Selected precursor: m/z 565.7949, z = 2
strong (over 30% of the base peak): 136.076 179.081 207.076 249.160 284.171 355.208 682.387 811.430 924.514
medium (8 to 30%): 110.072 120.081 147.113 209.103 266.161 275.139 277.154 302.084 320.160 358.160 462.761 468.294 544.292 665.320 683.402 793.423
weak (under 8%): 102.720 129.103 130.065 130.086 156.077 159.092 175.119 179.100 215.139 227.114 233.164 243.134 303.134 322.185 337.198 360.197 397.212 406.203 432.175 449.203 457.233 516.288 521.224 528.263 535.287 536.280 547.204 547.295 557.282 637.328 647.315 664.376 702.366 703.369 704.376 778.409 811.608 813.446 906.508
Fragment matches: 147.11 -> y1, 284.17 -> y2, 355.21 -> y3, 468.29 -> y4, 682.39 -> y6, 811.43 -> y7, 924.51 -> y8, 462.76 -> y8^2, 207.08 -> b1, 320.16 -> b2, 449.20 -> b3, 129.10 -> y1-H2O, 130.09 -> y1-NH3, 266.16 -> y2-H2O, 337.20 -> y3-H2O, 664.38 -> y6-H2O, 793.42 -> y7-H2O, 397.21 -> y7-H2O^2, 906.51 -> y8-H2O, 179.08 -> a1, 557.28 -> p-NH3^2, 209.10 -> int. AH, 215.14 -> int. LE-CO, 243.13 -> int. LE, 322.19 -> int. IAH, 358.16 -> int. LED, 457.23 -> int. LEDV, 110.07 -> imm(H), 136.08 -> imm(Y)
Candidate peptides:
  (carb)-YLEDVIAHK, probability 75%

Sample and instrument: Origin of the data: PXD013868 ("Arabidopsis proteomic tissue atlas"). Taxonomy: Arabidopsis thaliana. Sample details: strain: Columbia-0; genotype: wild type. Cleaved with trypsin. The instrument was Q Exactive HF, and the fragmentation method was HCD.